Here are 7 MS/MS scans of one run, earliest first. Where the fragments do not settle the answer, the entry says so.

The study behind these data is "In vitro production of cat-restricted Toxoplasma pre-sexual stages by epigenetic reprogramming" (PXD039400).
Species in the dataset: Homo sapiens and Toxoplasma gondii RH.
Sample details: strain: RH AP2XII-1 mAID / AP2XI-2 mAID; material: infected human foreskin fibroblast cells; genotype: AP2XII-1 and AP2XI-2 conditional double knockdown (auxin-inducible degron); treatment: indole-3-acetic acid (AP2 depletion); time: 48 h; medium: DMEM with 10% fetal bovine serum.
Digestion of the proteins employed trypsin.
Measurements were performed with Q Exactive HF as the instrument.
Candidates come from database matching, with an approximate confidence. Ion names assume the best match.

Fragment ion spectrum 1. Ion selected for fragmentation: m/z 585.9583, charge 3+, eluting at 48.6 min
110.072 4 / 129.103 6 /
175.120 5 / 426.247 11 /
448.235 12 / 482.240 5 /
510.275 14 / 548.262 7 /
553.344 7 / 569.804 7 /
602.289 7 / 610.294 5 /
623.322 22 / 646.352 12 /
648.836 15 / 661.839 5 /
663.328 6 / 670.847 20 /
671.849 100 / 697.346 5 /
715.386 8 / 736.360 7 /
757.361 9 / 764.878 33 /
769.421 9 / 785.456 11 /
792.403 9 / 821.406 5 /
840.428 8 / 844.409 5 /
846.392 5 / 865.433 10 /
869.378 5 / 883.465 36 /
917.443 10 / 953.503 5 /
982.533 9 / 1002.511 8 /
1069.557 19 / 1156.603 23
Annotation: y5 at 553.34, y7 at 769.42, y8 at 883.47, y9 at 982.53, y10 at 1069.56, y11 at 1156.60, y13^2 at 670.85, y1-H2O at 129.10, y11-H2O^2 at 569.80, y13-H2O^2 at 661.84, Imm-H at 110.07
First choice: ATAGDPSSSVNTDGHIVK (fairly confident)
Precursor error: +5.4 ppm
Bonds covered: 7 of 17
From protein: Ribosome biogenesis protein (TGVEG_265110, V4ZN47)
Residues whose order the peaks leave open: A1-D5, P6-S7, T12-D13, G14-K18

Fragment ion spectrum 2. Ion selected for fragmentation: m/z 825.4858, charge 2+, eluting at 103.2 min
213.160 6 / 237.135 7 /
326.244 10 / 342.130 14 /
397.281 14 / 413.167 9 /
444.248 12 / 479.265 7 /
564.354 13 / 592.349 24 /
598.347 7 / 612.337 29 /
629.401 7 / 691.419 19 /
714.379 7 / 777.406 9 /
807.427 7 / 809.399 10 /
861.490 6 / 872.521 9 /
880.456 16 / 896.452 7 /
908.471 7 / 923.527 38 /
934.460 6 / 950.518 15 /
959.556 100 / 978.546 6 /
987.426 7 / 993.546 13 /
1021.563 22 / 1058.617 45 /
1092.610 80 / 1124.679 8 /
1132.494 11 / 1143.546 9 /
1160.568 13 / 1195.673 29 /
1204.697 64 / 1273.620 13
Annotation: y6 at 629.40, y9 at 872.52, y10 at 959.56, y11 at 1058.62, y12 at 1195.67, y12^2 at 598.35, b2 at 213.16, b3 at 326.24, b5 at 592.35, b6 at 691.42, b9 at 950.52, b10 at 1021.56, b11 at 1092.61, b8-H2O at 861.49, a5 at 564.35, internal HV at 237.14, internal VLEH at 479.27
First choice: IVLEHVSTAAAIQAVK (confident)
Precursor error: +3.5 ppm
Bonds covered: 9 of 15
From protein: dihydroorotase (BN1205_014170, A0A0F7USJ9)
Residues whose order the peaks leave open: I1-V2, T8-A9, I12-K16

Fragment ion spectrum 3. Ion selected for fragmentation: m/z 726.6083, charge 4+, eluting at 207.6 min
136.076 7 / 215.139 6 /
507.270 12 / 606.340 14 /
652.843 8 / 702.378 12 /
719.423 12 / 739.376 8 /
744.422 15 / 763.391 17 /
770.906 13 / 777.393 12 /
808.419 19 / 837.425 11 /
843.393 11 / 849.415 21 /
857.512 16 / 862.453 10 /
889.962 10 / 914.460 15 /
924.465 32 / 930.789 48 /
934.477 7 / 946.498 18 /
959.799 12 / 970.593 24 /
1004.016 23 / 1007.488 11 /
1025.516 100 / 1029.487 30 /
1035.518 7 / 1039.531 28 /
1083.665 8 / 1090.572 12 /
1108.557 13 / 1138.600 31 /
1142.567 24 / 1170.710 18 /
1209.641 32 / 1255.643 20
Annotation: y7 at 777.39, y8 at 914.46, y9 at 1029.49, y10 at 1142.57, y11 at 1255.64, y15^2 at 763.39, Imm-Y at 136.08
First choice: DGYDYSQHLVSLGGGVLIDHVETTAEK (tentative)

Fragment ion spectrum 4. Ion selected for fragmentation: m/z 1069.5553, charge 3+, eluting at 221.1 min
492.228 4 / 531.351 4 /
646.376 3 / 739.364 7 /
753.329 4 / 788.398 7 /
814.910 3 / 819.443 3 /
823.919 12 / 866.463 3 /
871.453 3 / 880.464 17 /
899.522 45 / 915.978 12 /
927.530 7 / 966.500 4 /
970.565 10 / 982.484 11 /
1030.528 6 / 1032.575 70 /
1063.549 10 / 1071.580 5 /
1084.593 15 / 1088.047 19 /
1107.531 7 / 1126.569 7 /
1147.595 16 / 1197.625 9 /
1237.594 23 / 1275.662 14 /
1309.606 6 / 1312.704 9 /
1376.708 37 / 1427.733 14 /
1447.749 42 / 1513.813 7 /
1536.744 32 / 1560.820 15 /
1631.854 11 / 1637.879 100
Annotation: y8 at 1032.58, y9 at 1147.60, y10 at 1275.66, y11 at 1376.71, y13 at 1560.82, y14 at 1631.85, b7 at 753.33, b12 at 1237.59, b14 at 1447.75, b15^2 at 788.40, b16^2 at 823.92, b17^2 at 880.46, b18^2 at 915.98, b19^2 at 966.50, b20^2 at 1030.53, b21^2 at 1088.05, b16-H2O^2 at 814.91, b17-H2O^2 at 871.45, p-H2O^3 at 1063.55
First choice: HGEEGSRPTGTKPLQALATQDPELYELLR (fairly confident)
Precursor error: +2.3 ppm
Bonds covered: 10 of 28
From protein: Serine hydroxymethyltransferase (BN1205_063010, B9Q6U0)
Residues whose order the peaks leave open: H1-R7, P8-K12, P13-L14, P22-R29
Likely interfering peptide: LLSSVPIDDLNAPGVDIGTLK, 2+, precursor 1069.09. Ions: y5 at 531.35, y6 at 646.38, y9 at 899.52, y10 at 970.57, y14 at 1427.73, y16 at 1637.88

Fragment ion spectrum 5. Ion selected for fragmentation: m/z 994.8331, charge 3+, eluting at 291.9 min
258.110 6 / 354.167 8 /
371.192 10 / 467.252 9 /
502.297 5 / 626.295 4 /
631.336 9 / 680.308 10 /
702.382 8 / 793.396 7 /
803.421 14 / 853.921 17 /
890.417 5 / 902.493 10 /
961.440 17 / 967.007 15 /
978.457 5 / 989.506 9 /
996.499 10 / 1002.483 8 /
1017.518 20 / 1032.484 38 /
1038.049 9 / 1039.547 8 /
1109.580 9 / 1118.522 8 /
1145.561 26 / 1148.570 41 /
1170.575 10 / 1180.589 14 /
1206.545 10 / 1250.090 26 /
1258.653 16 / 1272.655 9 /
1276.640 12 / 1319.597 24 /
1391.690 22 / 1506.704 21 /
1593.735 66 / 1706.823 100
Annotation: y4 at 502.30, y5 at 631.34, y6 at 702.38, y7 at 803.42, y8 at 902.49, y9 at 1017.52, y10 at 1148.57, y12 at 1391.69, y13 at 1506.70, y14 at 1593.74, y15^2 at 853.92, y17^2 at 967.01, y19^2 at 1038.05, y22^2 at 1250.09, b2 at 258.11, b3 at 371.19, b11 at 1276.64, b15 at 1706.82, b3-NH3 at 354.17, b4-NH3 at 467.25, b5-H2O at 626.30, b7-H2O at 890.42, b8-H2O at 961.44, b9-H2O at 1032.48, b10-H2O at 1145.56, b11-H2O at 1258.65
First choice: QELLC[Carbamidomethyl]TYAALILSDDKMDVTAENIQK (confident)
Precursor error: +1.6 ppm
Bonds covered: 17 of 25
From protein: 60S ribosomal protein P1 (A0A0F6VX85)
Residues whose order the peaks leave open: Q1-E2, C5-Y7, N23-K26

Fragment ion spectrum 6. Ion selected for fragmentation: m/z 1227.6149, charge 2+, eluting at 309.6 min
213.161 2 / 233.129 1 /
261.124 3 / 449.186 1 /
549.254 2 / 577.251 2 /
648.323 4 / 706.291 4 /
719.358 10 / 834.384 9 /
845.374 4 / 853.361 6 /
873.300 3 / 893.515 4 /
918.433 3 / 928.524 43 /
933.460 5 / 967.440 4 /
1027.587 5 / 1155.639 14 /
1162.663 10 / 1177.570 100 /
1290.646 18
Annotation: y6 at 648.32, y7 at 719.36, y8 at 834.38, y9 at 933.46, y11 at 1177.57, y12 at 1290.65, b2 at 213.16, internal PY-CO at 233.13, internal PY at 261.12, internal PYMG at 449.19
First choice: VLVPYMGGAEFLPFVDAGEESVK (fairly confident)
Precursor error: -1.5 ppm
Bonds covered: 7 of 22
From protein: serine--tRNA ligase (BN1205_000670, B6KHT7)
Residues whose order the peaks leave open: V1-L2, V3-F11, P13-F14, G18-K23

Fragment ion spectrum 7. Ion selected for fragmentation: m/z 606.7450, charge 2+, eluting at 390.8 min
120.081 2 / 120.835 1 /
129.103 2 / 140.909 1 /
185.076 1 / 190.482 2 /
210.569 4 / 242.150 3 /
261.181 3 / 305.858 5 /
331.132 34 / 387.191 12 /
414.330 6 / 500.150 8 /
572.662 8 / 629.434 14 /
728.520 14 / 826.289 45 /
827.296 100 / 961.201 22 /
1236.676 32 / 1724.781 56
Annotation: b2 at 242.15
First choice: QLC[Carbamidomethyl]EM[Oxidation]EAC[Carbamidomethyl]R (tentative)